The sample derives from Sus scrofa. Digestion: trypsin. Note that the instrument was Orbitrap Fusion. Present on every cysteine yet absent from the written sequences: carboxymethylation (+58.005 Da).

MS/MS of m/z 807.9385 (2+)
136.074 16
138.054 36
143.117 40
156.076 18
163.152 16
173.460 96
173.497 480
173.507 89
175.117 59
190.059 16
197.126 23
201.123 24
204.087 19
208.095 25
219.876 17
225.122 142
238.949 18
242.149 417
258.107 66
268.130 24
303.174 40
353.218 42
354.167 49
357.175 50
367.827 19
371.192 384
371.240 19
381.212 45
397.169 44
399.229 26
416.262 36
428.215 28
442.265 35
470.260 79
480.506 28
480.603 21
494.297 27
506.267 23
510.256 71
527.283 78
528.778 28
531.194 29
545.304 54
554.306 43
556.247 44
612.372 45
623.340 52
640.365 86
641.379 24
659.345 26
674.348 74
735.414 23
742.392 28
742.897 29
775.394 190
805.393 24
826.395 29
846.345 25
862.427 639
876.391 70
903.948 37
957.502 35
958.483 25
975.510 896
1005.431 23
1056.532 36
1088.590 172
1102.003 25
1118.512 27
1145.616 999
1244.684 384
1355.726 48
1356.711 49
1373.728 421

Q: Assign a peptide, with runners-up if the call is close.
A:
#1 LQEVGILSTEELQR 0.99

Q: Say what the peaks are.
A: y1 = 175.117, internal LS = 201.123, b2-NH3 = 225.122, b2 = 242.149, internal QE = 258.107, y2 = 303.174, b3-NH3 = 354.167, internal QEV = 357.175, b3 = 371.192, y3-NH3 = 399.229, y3 = 416.262, a4 = 442.265, b4 = 470.260, b5-NH3 = 510.256, b5 = 527.283, y4 = 545.304, a6 = 612.372, b6-NH3 = 623.340, b6 = 640.365, y5 = 674.348, y13-H2O++ = 742.392, y13-H2O++ isotope = 742.897, y6 = 775.394, y7 = 862.427, y8-H2O = 957.502, y8-NH3 = 958.483, y8 = 975.510, y9 = 1088.590, y10 = 1145.616, y11 = 1244.684, y12-H2O = 1355.726, y12-NH3 = 1356.711, y12 = 1373.728